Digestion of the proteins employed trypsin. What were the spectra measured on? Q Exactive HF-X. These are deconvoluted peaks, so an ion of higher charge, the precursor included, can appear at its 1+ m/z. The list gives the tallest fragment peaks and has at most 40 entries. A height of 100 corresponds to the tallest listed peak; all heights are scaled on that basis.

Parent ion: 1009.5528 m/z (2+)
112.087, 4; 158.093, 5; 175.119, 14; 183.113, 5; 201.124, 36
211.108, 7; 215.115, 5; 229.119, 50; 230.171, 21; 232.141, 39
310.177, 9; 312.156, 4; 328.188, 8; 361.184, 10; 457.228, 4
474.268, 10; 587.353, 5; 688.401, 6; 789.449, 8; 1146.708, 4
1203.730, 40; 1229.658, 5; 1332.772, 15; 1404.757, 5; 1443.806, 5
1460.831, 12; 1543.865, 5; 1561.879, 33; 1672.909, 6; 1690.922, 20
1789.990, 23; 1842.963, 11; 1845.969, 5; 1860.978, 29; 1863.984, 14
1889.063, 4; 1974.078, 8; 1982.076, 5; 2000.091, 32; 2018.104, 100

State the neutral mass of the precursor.
Mass (neutral) 2017.091 Da, computed as (m/z − 1.00728) × 2.

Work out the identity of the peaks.
175.119 [y1], 232.141 [y2], 361.184 [y3], 474.268 [y4], 587.353 [y5], 688.401 [y6], 789.449 [y7], 1146.708 [y8], 1203.730 [y9], 1332.772 [y10], 1460.831 [y11], 1561.879 [y12], 1690.922 [y13], 1789.990 [y14], 1889.063 [y15], 229.119 [b2], 328.188 [b3], 457.228 [b4], 1229.658 [b9], 158.093 [y1-NH3], 215.115 [y2-NH3], 1443.806 [y11-NH3], 1543.865 [y12-H2O], 1672.909 [y13-H2O], 211.108 [b2-H2O], 310.177 [b3-H2O], 201.124 [a2], 2018.104 [precursor], 112.087 [imm. R-NH3], 230.171 [tag ion]

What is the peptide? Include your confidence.
EVVETQEGK(+229.16)TTIIEGR
Certainty: 0.99
Also possible: nothing close

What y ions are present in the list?
y1, y2, y3, y4, y5, y6, y7, y8, y9, y10, y11, y12, y13, y14 and y15.

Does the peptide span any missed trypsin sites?
No cut occurred after K9, so the count is 1.